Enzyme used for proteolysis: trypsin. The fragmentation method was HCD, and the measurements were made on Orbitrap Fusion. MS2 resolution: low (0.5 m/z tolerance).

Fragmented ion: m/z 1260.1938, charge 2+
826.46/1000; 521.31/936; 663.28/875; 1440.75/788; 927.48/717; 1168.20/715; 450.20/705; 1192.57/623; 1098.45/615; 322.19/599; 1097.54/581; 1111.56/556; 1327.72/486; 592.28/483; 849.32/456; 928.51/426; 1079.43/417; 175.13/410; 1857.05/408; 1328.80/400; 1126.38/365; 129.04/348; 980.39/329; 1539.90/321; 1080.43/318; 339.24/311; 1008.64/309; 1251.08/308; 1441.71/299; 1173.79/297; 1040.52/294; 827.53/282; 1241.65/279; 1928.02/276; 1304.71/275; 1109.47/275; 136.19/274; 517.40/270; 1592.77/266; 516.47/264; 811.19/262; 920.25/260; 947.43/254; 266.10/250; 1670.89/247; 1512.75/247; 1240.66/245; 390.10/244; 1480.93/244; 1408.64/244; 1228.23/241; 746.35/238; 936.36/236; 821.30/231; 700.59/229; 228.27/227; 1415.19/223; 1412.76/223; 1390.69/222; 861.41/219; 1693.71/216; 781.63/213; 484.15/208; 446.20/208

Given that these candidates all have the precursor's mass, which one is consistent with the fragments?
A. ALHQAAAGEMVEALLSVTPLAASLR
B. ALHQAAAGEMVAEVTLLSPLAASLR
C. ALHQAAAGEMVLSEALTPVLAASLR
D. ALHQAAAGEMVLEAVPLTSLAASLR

Chosen: C (ALHQAAAGEMVLSEALTPVLAASLR). Counting the matched b and y ions gives 20 for A, 21 for B, 27 for C and 20 for D.

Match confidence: 0.90
Annotation:
175.13: y1
322.19: b3
446.20: y4
450.20: b4
517.40: y5
521.31: b5
592.28: b6
663.28: b7
821.30: a9
826.46: y8
827.53: y8 isotope
849.32: b9
927.48: y9
928.51: y9 isotope
980.39: b10
1040.52: y10
1079.43: b11
1080.43: b11 isotope
1111.56: y11
1168.20: y23^2
1192.57: b12
1240.66: y12
1251.08: parent-H2O^2
1327.72: y13
1328.80: y13 isotope
1390.69: b14-H2O
1408.64: b14
1440.75: y14
1441.71: y14 isotope
1539.90: y15
1592.77: b16
1670.89: y16
1693.71: b17
1857.05: y18
1928.02: y19